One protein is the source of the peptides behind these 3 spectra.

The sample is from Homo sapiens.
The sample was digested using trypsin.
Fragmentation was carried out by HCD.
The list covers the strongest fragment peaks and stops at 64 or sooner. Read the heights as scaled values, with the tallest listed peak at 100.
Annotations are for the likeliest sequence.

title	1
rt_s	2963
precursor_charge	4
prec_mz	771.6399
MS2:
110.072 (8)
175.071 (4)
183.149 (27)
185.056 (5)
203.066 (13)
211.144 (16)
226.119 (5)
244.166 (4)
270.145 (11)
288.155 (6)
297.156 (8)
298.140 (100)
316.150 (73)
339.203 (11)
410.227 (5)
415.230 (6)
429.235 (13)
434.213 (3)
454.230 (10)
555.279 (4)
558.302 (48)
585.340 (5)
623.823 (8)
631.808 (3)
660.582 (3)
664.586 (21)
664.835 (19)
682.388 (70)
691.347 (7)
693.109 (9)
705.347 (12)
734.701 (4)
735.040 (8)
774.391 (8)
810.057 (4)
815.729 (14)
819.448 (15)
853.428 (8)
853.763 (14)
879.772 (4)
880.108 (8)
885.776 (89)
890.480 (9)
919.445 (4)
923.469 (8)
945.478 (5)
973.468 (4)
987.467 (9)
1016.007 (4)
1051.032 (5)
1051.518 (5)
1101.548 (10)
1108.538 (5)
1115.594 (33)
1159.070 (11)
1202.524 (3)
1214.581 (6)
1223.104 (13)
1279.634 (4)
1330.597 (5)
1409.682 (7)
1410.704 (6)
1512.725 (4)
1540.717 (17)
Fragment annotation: {"immonium H": 110.072, "a2": 175.071, "int(LP-CO)": 183.149, "b2-H2O": 185.056, "b2": 203.066, "int(LP)": 211.144, "int(PQ)": 226.119, "y2": 244.166, "a3": 288.155, "int(PQA)": 297.156, "b3-H2O": 298.140, "b3": 316.150, "int(PLQ)": 339.203, "y9^2+": 410.227, "y5": 415.230, "b4": 429.235, "int(PQAH)": 434.213, "int(PLQD)": 454.230, "int(PLQDT)": 555.279, "y12^2+": 558.302, "y7": 585.340, "y13^2+": 623.823, "y8": 682.388, "y21^3+": 734.701, "y21^3+ isotope": 735.040, "y16^2+": 774.391, "y23^3+": 815.729, "y9": 819.448, "y24^3+": 853.428, "y24^3+ isotope": 853.763, "y25^3+": 885.776, "y10": 890.480, "y26^3+": 923.469, "y20^2+": 1051.032, "y21^2+": 1101.548, "y12": 1115.594, "y22^2+": 1159.070, "y23-NH3^2+": 1214.581, "y24^2+": 1279.634}
Peptide call: DSLLPLQDTAYRYPGFMPQAHPGLGGGPK
Assignment confidence: 99%

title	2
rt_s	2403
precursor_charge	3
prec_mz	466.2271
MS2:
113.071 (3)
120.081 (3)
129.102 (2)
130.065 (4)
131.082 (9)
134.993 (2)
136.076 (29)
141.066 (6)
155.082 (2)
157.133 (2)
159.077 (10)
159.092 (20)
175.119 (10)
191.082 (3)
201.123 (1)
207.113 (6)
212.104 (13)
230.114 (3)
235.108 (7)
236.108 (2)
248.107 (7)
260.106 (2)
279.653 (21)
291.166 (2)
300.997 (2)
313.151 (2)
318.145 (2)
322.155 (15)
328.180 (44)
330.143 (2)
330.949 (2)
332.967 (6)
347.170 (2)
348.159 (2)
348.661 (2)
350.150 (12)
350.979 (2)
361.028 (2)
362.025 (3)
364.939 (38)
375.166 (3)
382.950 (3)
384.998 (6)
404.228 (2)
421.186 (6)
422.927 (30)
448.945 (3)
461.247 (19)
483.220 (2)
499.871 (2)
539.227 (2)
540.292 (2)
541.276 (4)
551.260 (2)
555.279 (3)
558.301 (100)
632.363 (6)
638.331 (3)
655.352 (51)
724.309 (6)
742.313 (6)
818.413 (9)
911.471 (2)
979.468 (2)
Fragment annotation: {"a2": 131.082, "immonium Y": 136.076, "b2-H2O": 141.066, "int(PG)": 155.082, "b2": 159.077, "immonium W": 159.092, "y1": 175.119, "int(AY-CO)": 207.113, "b3-H2O": 212.104, "b3": 230.114, "int(AY)": 235.108, "y6^2+": 279.653, "int(PGSA)": 313.151, "int(YW-CO)": 322.155, "y7^2+": 328.180, "int(YW)": 350.150, "b4-H2O": 375.166, "y4": 404.228, "int(AYW)": 421.186, "y5": 461.247, "y6-H2O": 540.292, "y6-NH3": 541.276, "y6": 558.301, "y7-NH3": 638.331, "y7": 655.352, "b6-H2O": 724.309, "b6": 742.313, "y8": 818.413}
Peptide call: GTAYWYPPGSAAR
Assignment confidence: 99%

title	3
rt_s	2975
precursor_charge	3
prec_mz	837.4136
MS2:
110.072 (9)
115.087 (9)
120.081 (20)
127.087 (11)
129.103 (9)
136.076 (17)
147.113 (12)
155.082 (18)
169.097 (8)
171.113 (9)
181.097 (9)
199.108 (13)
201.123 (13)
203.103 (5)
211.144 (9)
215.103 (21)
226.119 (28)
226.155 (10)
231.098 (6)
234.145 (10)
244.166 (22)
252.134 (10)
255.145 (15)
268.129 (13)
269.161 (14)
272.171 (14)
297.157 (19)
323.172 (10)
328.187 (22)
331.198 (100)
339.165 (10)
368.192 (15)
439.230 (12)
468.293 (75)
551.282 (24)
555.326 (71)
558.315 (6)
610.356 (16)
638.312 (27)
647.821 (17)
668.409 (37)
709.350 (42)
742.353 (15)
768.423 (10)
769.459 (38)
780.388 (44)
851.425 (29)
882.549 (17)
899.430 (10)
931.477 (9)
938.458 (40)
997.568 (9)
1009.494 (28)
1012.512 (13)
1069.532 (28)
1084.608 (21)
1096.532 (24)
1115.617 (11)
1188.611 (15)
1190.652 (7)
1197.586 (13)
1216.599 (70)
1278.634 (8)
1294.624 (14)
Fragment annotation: {"immonium H": 110.072, "immonium F": 120.081, "y1-H2O": 129.103, "immonium Y": 136.076, "y1": 147.113, "int(LG)": 171.113, "int(PT-H2O)": 181.097, "int(PT)": 199.108, "b2": 215.103, "y2": 234.145, "b3": 328.187, "y3": 331.198, "y5": 551.282, "y6": 638.312, "y14^2+": 647.821, "y7": 709.350, "y8": 780.388, "y9": 851.425, "b8": 899.430, "y10": 938.458, "y11": 1009.494, "b9": 1012.512, "b10": 1069.532, "y12": 1096.532, "a11": 1188.611, "y13": 1197.586, "b11": 1216.599, "y14": 1294.624}
Peptide call: VDLFEASHLGFPTSASAAASGYPSK
Assignment confidence: 99%

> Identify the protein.
Transcription factor Gibbin (AHDC1, Q5TGY3).